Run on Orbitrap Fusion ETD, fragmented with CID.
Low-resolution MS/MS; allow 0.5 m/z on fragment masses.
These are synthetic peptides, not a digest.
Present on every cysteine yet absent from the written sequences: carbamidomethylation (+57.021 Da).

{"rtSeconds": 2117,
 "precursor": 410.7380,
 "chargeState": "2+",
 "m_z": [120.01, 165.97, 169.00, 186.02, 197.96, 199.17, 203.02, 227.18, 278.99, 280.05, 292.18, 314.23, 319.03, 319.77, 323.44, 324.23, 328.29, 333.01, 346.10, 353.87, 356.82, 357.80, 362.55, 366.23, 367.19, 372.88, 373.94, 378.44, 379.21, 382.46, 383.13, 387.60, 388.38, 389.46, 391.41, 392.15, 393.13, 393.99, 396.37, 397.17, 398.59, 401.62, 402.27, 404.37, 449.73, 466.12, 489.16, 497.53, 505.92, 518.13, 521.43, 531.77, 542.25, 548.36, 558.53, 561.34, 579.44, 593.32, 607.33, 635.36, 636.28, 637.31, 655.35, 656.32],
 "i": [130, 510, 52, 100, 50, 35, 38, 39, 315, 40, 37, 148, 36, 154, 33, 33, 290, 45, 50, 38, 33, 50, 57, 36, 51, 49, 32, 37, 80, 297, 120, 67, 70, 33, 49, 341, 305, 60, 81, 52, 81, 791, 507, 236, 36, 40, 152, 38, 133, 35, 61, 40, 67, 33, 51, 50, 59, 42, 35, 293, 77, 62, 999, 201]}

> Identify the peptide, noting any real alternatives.
GQSRLIF
Estimated confidence: 99%
Alternative assignments: nothing close

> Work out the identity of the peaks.
immonium F at 120.01 | y1 at 165.97 | b2-NH3 at 169.00 | b2 at 186.02 | y2 at 278.99 | b6++ at 328.29 | y6++ at 382.46 | y3 at 392.15 | parent-H2O++ at 401.62 | b5 at 542.25 | y4 at 548.36 | y5 at 635.36 | y5 M+1 at 636.28 | b6 at 655.35 | b6 M+1 at 656.32